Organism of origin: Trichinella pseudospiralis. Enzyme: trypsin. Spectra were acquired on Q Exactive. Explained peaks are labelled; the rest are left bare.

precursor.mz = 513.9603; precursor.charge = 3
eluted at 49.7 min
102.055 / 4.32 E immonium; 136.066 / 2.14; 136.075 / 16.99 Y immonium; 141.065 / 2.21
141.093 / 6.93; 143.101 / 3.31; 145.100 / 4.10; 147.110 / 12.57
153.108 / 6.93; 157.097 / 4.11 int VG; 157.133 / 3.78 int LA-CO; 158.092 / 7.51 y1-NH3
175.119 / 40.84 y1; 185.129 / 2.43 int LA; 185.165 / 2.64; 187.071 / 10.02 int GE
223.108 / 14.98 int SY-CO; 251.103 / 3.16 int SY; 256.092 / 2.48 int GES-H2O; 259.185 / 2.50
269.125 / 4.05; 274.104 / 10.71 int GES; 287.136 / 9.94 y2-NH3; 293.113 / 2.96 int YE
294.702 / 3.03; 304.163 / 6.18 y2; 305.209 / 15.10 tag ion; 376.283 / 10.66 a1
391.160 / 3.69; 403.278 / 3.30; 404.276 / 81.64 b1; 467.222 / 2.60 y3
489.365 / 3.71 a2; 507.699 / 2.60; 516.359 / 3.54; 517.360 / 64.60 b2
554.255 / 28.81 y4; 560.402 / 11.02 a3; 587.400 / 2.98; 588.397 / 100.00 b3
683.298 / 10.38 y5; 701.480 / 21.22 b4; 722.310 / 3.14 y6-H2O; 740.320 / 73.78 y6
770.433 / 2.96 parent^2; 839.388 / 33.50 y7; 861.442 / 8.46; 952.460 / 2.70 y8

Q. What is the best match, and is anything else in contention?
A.
- (itraq8)-VLAIVGESYER - very strong, 99%

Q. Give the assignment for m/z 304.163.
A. m/z: 304.163 | Ion: y2 | Description: the last 2 residues (ER), charge 1+

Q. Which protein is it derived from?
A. Peptidase S1 domain-containing protein (T4E_3930, A0A0V0YLJ7), residues 443 to 453 (not unique: other genes encoding it, 4).

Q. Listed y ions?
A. y1, y2, y3, y4, y5, y6, y7 and y8.